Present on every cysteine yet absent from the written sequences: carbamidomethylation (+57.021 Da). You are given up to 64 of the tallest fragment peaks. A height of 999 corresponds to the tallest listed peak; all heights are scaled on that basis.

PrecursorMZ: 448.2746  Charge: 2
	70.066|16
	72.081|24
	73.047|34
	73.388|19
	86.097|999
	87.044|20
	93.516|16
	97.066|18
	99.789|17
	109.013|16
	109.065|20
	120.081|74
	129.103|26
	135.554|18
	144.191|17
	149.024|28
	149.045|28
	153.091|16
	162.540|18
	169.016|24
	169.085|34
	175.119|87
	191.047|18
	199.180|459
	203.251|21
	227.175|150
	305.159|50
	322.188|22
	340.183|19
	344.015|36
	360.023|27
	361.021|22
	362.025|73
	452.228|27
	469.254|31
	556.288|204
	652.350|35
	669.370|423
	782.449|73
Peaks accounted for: y1 (175.119) | y2 (322.188) | y3 (469.254) | y4 (556.288) | y5 (669.370) | y6 (782.449) | b2 (227.175) | y2-NH3 (305.159) | y3-NH3 (452.228) | y5-NH3 (652.350) | a2 (199.180) | immonium L/I (86.097) | immonium F (120.081)
Leading candidate: LLLSFFR
Estimated probability: 99%
Mods: none; Formula: C45H70N10O9; Precursor error: +2.1 ppm; Bonds covered: 6 of 6; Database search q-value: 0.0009; Protein match: Uncharacterized protein (HMP0721_0361, E6MEC8); Protein positions: 16-22; Taxon: Pseudoramibacter alactolyticus; Neutral mass: 894.535 Da; Order not fixed by the main ion series: none

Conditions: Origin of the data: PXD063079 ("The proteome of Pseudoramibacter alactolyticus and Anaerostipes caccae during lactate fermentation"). The study covers Anaerostipes caccae and Pseudoramibacter alactolyticus. Sample details: material: cells; time: mid-exponential phase. Protease: trypsin. The spectra come from Q Exactive, and fragmentation was by HCD.